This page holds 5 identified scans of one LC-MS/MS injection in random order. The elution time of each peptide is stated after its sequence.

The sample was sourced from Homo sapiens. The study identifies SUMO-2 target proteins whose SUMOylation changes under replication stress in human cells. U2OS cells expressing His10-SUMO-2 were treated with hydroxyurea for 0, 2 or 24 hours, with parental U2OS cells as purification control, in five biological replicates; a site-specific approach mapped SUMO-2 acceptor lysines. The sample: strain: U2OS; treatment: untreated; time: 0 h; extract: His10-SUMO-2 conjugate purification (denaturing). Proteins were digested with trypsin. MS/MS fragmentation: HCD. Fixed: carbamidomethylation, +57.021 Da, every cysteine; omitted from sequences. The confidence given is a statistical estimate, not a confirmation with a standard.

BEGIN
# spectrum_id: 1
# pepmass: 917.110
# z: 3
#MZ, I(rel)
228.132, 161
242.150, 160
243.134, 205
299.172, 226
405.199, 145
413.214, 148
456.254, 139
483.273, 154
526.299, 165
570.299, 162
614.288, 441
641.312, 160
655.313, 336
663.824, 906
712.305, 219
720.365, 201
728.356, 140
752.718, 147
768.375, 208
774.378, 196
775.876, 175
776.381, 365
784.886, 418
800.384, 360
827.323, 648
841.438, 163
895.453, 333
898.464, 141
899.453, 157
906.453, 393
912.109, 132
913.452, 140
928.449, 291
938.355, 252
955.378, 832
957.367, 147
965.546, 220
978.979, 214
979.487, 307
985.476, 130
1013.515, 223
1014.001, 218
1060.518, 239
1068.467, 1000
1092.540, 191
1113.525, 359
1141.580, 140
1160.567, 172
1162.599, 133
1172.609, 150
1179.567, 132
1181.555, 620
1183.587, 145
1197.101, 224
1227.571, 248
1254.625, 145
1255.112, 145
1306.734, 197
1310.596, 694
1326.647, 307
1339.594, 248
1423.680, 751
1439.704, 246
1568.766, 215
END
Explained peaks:
y3 +EEK	405.199
y5 +CF	712.305
y6 +D	827.323
y7 +Q	955.378
y8 +L	1068.467
y9 +I	1181.555
y10 +E	1310.596
y11 +L	1423.680
b4	456.254
b5 +N	570.299
b7 +TE	800.384
b8 +Q	928.449
b9 +G	985.476
b10 +Q	1113.525
b11 +N	1227.571
b11²⁺	614.288
b12 +V	1326.647
b12²⁺	663.824
b13 +L	1439.704
b13²⁺	720.365
b14 +E	1568.766
b14²⁺	784.886
b15²⁺ +I	841.438
y7-NH3	938.355
b12-NH3²⁺	655.313
b14-H2O²⁺	775.876
b14-NH3²⁺	776.381
int(IN)	228.132
int(LQ)	242.150
int(LE)	243.134
Proposed peptide: ARDINTEQGQNVLEILQDCFEEK
Confidence: 99%
RT (min): 109.0

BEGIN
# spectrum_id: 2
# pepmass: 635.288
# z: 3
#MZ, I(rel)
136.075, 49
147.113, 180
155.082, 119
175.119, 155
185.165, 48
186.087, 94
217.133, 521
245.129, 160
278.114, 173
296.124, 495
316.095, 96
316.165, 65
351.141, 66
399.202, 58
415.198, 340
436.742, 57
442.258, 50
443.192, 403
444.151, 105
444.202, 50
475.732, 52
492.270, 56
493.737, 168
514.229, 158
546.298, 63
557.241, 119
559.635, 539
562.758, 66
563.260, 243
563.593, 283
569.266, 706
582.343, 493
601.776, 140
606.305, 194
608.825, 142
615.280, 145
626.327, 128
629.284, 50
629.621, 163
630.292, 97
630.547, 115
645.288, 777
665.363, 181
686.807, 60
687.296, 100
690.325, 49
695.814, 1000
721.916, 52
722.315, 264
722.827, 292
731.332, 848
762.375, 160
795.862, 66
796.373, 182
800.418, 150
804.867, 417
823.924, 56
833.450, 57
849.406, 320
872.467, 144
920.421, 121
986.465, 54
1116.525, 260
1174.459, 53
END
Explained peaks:
y1 +R	175.119
y5	546.298
y7 +SE	762.375
y8 +S	849.406
y9 +H	986.465
y9²⁺	493.737
y11²⁺ +SE	601.776
y12²⁺ +S	645.288
y13²⁺ +T	695.814
y14²⁺ +A	731.332
y15²⁺ +F	804.867
y16³⁺ +P	569.266
b3 +[-17.0265]-QSP	296.124
b4 +F	443.192
b5 +A	514.229
b6 +T	615.280
y13-H2O²⁺	686.807
y13-NH3²⁺	687.296
y15-H2O²⁺	795.862
b3-H2O	278.114
a4	415.198
precursor-H2O³⁺	629.284
int(PF-CO)	217.133
int(PF)	245.129
int(PFA)	316.165
Proposed peptide: [-17.0265]-QSPFATSSEHSSENGSLR
Confidence: 99%
RT (min): 45.9

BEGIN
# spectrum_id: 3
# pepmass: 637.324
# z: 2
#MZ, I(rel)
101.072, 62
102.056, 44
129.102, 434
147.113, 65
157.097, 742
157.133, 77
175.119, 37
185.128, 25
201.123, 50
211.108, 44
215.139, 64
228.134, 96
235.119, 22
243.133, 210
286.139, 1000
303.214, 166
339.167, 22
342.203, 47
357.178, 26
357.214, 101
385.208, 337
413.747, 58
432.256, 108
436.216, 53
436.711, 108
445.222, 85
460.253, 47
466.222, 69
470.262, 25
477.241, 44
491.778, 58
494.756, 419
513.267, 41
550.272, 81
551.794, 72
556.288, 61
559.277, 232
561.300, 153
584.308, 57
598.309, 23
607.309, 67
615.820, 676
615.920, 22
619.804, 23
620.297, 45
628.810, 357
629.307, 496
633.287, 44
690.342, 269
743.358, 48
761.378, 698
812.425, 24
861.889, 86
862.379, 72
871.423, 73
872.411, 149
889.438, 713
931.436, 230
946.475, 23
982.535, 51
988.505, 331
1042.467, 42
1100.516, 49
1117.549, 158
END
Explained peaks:
y1 +K	147.113
y2 +R	303.214
y3 +E	432.256
y4 +E	561.300
y5 +E	690.342
y6 +A	761.378
y7 +Q	889.438
y7²⁺	445.222
y8 +V	988.505
y8²⁺	494.756
y9 +E	1117.549
y9²⁺	559.277
b1 +[+43.0058]-L	157.097
b2 +E	286.139
b3 +V	385.208
b4 +Q	513.267
b5 +A	584.308
y7-H2O	871.423
y7-NH3	872.411
y7-H2O²⁺	436.216
y7-NH3²⁺	436.711
y9-NH3	1100.516
y9-H2O²⁺	550.272
a1	129.102
a3	357.214
precursor-NH3²⁺	628.810
int(VQ)	228.134
int(EVQ-H2O)	339.167
int(EVQ)	357.178
Imm-Q	101.072
Imm-E	102.056
precursor-NH3²⁺ M+1	629.307
Proposed peptide: [+43.0058]-LEVQAEEERK
Confidence: 99%
RT (min): 35.6

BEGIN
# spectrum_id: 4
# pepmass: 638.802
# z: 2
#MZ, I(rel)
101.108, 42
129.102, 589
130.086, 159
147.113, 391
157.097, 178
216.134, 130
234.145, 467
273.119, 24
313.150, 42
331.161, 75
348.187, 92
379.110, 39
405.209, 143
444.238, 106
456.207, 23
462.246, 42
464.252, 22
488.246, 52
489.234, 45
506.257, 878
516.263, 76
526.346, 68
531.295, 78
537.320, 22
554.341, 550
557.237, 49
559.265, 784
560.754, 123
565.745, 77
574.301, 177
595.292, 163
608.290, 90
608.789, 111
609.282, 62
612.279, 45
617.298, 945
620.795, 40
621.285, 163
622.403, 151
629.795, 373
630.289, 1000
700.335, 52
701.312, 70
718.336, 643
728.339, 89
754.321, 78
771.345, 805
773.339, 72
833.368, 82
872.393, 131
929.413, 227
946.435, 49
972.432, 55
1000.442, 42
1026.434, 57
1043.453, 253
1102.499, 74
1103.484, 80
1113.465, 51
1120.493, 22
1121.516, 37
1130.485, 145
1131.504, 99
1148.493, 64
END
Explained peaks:
y1 +K	147.113
y2 +S	234.145
y3 +N	348.187
y4 +G	405.209
y5 +T	506.257
y6 +D	621.285
y7 +P	718.336
y8 +D	833.368
y10²⁺ +MR	560.754
b1 +[+43.0058]-I	157.097
b3 +MR	444.238
b4 +D	559.265
b6 +PD	771.345
b7 +T	872.393
b8 +G	929.413
b9 +N	1043.453
b10 +S	1130.485
b10²⁺	565.745
y1-NH3	130.086
y2-H2O	216.134
y3-NH3	331.161
y5-H2O	488.246
y5-NH3	489.234
y7-NH3	701.312
y9-NH3	972.432
y10-H2O	1102.499
y10-NH3	1103.484
b6-NH3	754.321
b8-H2O²⁺	456.207
b9-NH3	1026.434
b10-NH3	1113.465
b10-NH3²⁺	557.237
a1	129.102
precursor-H2O²⁺	629.795
precursor-NH3²⁺	630.289
int(TGN)	273.119
Imm-K	101.108
Proposed peptide: [+43.0058]-IMRDPDTGNSK
Confidence: 99%
RT (min): 30.6

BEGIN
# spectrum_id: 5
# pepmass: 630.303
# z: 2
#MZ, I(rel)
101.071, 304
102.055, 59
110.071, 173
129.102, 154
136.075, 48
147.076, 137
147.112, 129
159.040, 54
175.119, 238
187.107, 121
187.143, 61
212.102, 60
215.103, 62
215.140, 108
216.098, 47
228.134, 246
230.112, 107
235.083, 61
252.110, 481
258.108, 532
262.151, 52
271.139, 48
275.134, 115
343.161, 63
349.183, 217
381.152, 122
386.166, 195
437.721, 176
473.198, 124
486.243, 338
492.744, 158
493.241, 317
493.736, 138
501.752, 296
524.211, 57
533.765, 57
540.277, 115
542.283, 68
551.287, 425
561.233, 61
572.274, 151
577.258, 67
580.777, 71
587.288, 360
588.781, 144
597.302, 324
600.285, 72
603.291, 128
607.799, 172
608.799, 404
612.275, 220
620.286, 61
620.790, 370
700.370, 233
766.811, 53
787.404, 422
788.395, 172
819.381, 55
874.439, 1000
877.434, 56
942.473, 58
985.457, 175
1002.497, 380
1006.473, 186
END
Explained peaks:
y1 +R	175.119
y2 +S	262.151
y3 +S	349.183
y4 +H	486.243
y5 +T	587.288
y6 +L	700.370
y7 +S	787.404
y8 +S	874.439
y8²⁺	437.721
y9 +Q	1002.497
y9²⁺	501.752
y10²⁺ +V	551.287
b1 +[+43.0058]-D	159.040
b2 +V	258.108
b3 +Q	386.166
b4 +S	473.198
y9-NH3	985.457
y9-H2O²⁺	492.744
y9-NH3²⁺	493.241
y10-H2O²⁺	542.283
a2	230.112
int(LT-CO)	187.143
int(LT)	215.140
int(QS)	216.098
int(VQ)	228.134
Imm-Q	101.071
Imm-H	110.071
Proposed peptide: [+43.0058]-DVQSSLTHSSR
Confidence: 99%
RT (min): 26.3